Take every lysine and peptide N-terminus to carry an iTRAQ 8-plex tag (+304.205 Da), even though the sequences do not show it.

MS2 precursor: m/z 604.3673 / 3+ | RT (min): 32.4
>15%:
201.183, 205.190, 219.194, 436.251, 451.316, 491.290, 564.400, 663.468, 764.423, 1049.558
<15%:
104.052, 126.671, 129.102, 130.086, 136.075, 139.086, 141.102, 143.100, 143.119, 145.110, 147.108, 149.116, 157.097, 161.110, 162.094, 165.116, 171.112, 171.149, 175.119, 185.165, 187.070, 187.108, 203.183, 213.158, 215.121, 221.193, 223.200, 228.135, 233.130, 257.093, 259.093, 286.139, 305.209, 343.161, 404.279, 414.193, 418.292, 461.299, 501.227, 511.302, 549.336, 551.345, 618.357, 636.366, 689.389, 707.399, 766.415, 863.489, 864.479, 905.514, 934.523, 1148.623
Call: MLSAGVADVVLK
Assignment confidence: 99%
Precursor error: -2.6 ppm
Residues the ladder does not order: none
Marked peaks: 104.052 imm. M; 228.135 internal AGV; 286.139 internal VAD; 305.209 cleaved tag; 343.161 internal GVAD; 436.251 b(1); 451.316 y(1); 549.336 b(2); 564.400 y(2); 618.357 b(3)-H2O; 636.366 b(3); 663.468 y(3); 689.389 b(4)-H2O; 707.399 b(4); 764.423 b(5); 863.489 b(6); 934.523 b(7); 1049.558 b(8); 1148.623 b(9)

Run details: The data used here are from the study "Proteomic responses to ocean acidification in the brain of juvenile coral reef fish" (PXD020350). Taxon: Acanthochromis polyacanthus. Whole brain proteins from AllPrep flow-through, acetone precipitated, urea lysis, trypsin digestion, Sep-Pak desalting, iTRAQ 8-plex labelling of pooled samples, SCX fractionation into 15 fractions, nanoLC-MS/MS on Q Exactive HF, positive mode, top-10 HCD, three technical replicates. The sample: material: whole brain; time: juvenile, 5 weeks old; extract: protein, tryptic peptides, SCX fractionated; mixed channels: control and elevated CO2 (short-term, long-term, inter-generational) for sensitive and tolerant parental phenotypes. For digestion, trypsin was used. Recorded on Q Exactive HF.